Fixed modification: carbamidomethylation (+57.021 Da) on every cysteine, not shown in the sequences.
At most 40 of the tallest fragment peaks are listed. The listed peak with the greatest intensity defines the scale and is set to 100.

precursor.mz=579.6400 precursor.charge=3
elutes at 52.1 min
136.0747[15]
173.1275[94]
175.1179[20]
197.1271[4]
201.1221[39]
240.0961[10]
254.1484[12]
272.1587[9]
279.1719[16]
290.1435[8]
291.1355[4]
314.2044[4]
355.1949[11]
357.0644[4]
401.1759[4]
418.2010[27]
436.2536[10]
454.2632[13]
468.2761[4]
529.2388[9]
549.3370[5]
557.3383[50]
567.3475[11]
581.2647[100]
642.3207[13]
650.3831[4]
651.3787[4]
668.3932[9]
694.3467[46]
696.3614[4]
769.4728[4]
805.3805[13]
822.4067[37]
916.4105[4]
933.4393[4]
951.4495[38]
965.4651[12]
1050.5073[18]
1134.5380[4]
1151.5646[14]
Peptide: SILGTLTVEQIYQDR picked at isotope +1 90%
Mods: none
Chemical formula: C76H126N20O26
Calculated mass: 1734.9152 Da
Share of listed intensity explained: 76%
Bond coverage: 11 of 14
Taxon: Homo sapiens
Residues the ladder does not order: S1-I2, G4-L6
Fragment annotation: 136.0747 imm(Y), 173.1275 a2, 175.1179 y1, 201.1221 b2, 254.1484 LGT-H2O internal, 272.1587 LGT internal, 290.1435 y2, 291.1355 y4²⁺, 314.2044 b3, 401.1759 y3-NH3, 418.2010 y3, 454.2632 b5-H2O, 567.3475 b6-H2O, 581.2647 y4, 668.3932 b7-H2O, 694.3467 y5, 805.3805 y6-NH3, 822.4067 y6, 933.4393 y7-H2O, 951.4495 y7, 1050.5073 y8, 1134.5380 y9-NH3, 1151.5646 y9

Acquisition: The specimen is from Homo sapiens. Protease for the digest: trypsin. Fragmentation = HCD.